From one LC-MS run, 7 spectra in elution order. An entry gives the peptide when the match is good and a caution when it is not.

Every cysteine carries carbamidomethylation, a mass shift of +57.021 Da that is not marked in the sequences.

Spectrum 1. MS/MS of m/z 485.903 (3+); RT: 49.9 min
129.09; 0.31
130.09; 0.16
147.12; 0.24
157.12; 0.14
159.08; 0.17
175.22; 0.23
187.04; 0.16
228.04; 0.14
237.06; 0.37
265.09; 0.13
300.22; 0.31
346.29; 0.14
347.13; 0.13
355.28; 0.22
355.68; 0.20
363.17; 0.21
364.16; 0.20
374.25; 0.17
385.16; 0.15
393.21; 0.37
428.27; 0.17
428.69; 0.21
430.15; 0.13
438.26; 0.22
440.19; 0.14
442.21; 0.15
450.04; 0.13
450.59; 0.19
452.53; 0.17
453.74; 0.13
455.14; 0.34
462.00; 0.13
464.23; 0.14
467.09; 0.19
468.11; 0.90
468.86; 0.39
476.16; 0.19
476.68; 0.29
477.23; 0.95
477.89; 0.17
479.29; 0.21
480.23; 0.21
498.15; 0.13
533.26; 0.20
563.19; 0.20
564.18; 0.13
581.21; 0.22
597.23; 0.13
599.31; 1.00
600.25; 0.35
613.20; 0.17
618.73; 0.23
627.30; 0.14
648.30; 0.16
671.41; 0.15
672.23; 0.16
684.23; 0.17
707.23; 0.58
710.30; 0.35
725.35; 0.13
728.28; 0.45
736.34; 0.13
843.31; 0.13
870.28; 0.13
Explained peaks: 147.12 = y1; 374.25 = y4; 479.29 = y9(2+); 498.15 = b5; 728.28 = b7; 477.23 = b9(2+); 129.09 = y1-H2O; 393.21 = b4-H2O; 428.69 = b8(2+) or y8(2+); 581.21 = b6-H2O or y6-H2O; 599.31 = y6 or b6
Best hit: DHSASTEQPQGLGK picked at isotope +1 (99%)
Chemical formula: C59H95N19O24; Backbone bonds with an ion: 5 of 13

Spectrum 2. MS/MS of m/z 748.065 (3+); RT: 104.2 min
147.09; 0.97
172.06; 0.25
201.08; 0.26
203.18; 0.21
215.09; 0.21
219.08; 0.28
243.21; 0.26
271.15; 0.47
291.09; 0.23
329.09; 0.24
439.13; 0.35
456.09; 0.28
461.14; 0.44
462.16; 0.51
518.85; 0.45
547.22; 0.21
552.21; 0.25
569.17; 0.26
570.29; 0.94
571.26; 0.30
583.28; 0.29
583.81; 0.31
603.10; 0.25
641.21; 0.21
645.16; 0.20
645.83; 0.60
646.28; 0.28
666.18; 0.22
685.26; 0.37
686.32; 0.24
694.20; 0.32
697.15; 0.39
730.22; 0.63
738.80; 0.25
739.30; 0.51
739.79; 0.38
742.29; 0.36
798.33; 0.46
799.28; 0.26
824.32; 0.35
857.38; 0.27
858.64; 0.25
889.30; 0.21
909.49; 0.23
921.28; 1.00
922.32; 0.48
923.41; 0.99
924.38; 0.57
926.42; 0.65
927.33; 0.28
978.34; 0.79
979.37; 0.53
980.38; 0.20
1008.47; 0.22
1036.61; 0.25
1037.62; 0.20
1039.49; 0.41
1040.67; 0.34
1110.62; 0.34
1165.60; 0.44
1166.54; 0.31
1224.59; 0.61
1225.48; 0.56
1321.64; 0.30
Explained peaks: 147.09 = y1; 666.18 = y6; 921.28 = y9; 461.14 = y9(2+); 978.34 = y10; 923.41 = b9; 462.16 = b9(2+); 1036.61 = b10; 518.85 = b10(2+); 1165.60 = b11; 583.81 = b11(2+); 1321.64 = b13; 738.80 = b15(2+); 329.09 = y3-H2O; 824.32 = y8 or b8; 742.29 = precursor-H2O(3+); 922.32 = y9 13C; 924.38 = b9 13C; 979.37 = y10 13C; 1037.62 = b10 13C; 1166.54 = b11 13C
Best hit: AALRPTDVVLEVGPGTGN[Deamidated]M[Oxidation]TVK (75%) / AALRPTDVVLEVGP[Oxidation]GTGN[Deamidated]MTVK (5%) / anything else (20%)
These differ only in where the modification sits.

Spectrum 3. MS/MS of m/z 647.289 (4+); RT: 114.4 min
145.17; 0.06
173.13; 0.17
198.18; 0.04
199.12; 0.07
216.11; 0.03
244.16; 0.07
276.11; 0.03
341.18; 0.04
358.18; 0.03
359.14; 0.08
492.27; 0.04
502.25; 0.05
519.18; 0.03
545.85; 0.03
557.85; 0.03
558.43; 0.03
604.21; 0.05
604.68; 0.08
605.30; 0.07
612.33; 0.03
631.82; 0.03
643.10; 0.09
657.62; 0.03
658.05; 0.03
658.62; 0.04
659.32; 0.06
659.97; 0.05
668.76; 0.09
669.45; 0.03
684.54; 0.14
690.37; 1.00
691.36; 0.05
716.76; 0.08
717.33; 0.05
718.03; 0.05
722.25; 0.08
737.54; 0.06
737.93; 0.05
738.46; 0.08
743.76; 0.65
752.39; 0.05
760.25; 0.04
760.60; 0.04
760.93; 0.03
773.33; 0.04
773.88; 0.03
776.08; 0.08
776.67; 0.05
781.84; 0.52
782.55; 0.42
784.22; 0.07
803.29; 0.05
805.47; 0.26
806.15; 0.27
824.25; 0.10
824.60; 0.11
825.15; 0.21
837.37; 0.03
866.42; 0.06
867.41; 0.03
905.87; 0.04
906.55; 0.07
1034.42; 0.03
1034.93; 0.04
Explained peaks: 492.27 = y4; 605.30 = y5; 752.39 = y6; 866.42 = y7; 659.32 = y11(2+); 837.37 = y14(2+); 690.37 = y17(3+); 743.76 = y18(3+); 781.84 = y19(3+); 805.47 = y20(3+); 824.60 = y21(3+); 173.13 = b2; 244.16 = b3; 359.14 = b4; 519.18 = b5; 776.08 = b7; 341.18 = b4-H2O; 216.11 = a3; 643.10 = precursor-H2O(4+); 867.41 = y7 13C
Best hit: N[Deamidated]GADCPCHQLDNLSHNFLIM[Oxidation]GR (98%)
Chemical formula: C106H164N34O36S3; Backbone bonds with an ion: 12 of 21

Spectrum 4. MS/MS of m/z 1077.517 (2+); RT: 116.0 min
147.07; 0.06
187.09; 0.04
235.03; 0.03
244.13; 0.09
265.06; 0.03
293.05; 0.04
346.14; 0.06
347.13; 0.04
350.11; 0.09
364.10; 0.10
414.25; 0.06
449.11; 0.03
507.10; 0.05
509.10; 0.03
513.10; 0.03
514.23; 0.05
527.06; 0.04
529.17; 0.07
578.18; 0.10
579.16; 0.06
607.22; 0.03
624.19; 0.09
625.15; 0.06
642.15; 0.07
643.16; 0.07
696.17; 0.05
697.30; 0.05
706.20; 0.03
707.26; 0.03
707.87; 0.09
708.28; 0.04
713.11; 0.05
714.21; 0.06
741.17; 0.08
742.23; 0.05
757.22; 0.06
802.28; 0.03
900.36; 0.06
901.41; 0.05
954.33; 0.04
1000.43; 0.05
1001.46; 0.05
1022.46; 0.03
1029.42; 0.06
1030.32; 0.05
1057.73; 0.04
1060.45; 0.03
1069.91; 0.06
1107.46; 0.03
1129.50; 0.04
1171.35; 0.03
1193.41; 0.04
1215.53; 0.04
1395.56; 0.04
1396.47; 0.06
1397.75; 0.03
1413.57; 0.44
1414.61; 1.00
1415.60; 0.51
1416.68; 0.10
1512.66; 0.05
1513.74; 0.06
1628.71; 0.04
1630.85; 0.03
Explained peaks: 147.07 = y1; 244.13 = y2; 414.25 = y4; 529.17 = y5; 900.36 = y9; 1029.42 = y10; 1215.53 = y12; 1413.57 = y14; 707.26 = y14(2+); 1512.66 = y15; 293.05 = b2; 364.10 = b3; 527.06 = b4; 642.15 = b5; 741.17 = b6; 1395.56 = y14-H2O; 346.14 = b3-H2O; 509.10 = b4-H2O; 624.19 = b5-H2O; 1107.46 = b10-H2O; 265.06 = a2; 742.23 = b6 13C; 1513.74 = y15 13C
Best hit: EYAYDVPTSVEGSVQN[Deamidated]GLPK (98%)
Chemical formula: C95H144N22O35; Backbone bonds with an ion: 12 of 19

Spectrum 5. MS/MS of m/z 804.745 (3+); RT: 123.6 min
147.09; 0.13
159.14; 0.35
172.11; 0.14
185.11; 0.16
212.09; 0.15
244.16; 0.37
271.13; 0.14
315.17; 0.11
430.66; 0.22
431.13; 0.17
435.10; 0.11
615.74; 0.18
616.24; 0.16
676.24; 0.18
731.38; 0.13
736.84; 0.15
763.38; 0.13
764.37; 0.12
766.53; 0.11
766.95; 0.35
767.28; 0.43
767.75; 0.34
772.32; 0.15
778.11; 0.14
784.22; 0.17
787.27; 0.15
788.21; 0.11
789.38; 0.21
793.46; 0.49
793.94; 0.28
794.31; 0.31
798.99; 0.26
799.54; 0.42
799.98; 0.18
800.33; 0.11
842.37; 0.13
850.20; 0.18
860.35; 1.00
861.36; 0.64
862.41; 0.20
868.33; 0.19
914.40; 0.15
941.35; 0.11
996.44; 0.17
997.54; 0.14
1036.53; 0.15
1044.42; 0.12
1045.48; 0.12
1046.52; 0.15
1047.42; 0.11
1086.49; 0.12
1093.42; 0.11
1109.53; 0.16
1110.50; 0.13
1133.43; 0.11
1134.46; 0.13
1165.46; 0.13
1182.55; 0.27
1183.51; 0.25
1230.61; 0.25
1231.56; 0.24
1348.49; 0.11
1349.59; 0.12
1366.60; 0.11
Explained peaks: 147.09 = y1; 676.24 = y6; 763.38 = y7; 860.35 = y8; 430.66 = y8(2+); 1046.52 = y9; 1133.43 = y10; 1230.61 = y11; 615.74 = y11(2+); 789.38 = y15(2+); 914.40 = y17(2+); 1036.53 = y19(2+); 172.11 = b2; 271.13 = b3; 1182.55 = b12; 1366.60 = b14; 842.37 = y8-H2O; 996.44 = a10; 798.99 = precursor-H2O(3+); 159.14 = imm W; 861.36 = y8 13C; 1047.42 = y9 13C; 1183.51 = b12 13C; 1231.56 = y11 13C
Best hit: GNVAFPHLTSSAPSWPSLVDTTK (99%)
Chemical formula: C109H166N28O34; Backbone bonds with an ion: 12 of 22

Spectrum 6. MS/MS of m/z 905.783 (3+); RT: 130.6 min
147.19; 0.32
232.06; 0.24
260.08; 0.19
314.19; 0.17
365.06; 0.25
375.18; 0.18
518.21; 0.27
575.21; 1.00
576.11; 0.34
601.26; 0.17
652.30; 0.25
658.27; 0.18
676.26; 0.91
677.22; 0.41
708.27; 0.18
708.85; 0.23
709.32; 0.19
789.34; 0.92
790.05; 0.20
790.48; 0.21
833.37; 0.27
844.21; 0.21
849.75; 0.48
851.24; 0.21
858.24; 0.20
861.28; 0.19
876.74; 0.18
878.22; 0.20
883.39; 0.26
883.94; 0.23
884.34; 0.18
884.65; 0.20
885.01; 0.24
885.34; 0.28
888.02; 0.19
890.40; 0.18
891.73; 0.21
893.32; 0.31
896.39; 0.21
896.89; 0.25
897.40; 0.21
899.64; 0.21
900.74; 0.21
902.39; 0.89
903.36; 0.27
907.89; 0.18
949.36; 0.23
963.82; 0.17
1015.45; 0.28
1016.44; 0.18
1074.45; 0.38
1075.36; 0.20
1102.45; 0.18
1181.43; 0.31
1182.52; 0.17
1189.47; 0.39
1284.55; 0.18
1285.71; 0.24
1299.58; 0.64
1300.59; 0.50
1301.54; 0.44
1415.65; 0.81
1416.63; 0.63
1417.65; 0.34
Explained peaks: 232.06 = y2; 518.21 = y5; 575.21 = y6; 676.26 = y7; 789.34 = y8; 902.39 = y9; 1015.45 = y10; 1102.45 = y11; 1189.47 = y12; 1415.65 = y14; 708.85 = y14(2+); 652.30 = b7; 851.24 = b16(2+); 907.89 = b17(2+); 963.82 = b18(2+); 658.27 = y7-H2O; 885.34 = y9-NH3; 576.11 = y6 13C; 677.22 = y7 13C; 903.36 = y9 13C; 1016.44 = y10 13C; 1416.63 = y14 13C
Best hit: GHTLGVSQ[Deamidated]VCFLPESSLLLTGGNDGR (65%) / GHTLGVSQVCFLPESSLLLTGGNDGR picked at isotope +1 (10%) / anything else (25%)
Deamidation and a 13C precursor both add about 1 Da.

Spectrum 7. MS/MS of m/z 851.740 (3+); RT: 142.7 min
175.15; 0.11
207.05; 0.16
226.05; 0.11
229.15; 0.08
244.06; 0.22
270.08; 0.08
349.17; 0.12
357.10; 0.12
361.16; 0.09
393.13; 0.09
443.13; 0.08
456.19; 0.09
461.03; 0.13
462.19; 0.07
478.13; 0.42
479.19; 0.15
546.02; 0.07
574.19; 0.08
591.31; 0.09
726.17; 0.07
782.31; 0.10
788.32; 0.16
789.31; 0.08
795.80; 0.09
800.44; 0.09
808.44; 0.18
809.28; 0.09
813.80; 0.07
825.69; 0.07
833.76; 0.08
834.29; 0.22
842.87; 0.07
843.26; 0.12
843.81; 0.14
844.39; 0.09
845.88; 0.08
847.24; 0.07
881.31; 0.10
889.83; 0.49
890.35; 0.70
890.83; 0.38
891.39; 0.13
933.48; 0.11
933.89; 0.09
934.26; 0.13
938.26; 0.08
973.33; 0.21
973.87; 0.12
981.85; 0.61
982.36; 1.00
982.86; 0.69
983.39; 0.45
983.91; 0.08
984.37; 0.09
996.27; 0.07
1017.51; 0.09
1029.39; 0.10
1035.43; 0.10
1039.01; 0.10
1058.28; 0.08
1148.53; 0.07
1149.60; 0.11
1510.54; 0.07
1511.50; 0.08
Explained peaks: 175.15 = y1; 361.16 = y2; 808.44 = y5; 1035.43 = y7; 1148.53 = y8; 890.35 = y14(2+); 933.48 = y15(2+); 982.36 = y16(2+); 349.17 = b3; 478.13 = b4; 591.31 = b5; 1017.51 = y7-H2O; 574.19 = b5-NH3; 207.05 = a2; 845.88 = precursor-H2O(3+); 479.19 = b4 13C; 809.28 = y5 13C
Best hit: SFNEIPSPGDNGW[Trp->Kynurenin]LNLYHFWR (85%) / anything else (15%)
Chemical formula: C119H161N31O33; Backbone bonds with an ion: 10 of 20

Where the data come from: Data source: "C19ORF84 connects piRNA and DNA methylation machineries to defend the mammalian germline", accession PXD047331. Sample from Mus musculus. Peptides were generated by digestion with trypsin. MS/MS on Orbitrap Fusion Lumos, fragmentation by HCD. MS2 resolution: low (0.5 m/z tolerance).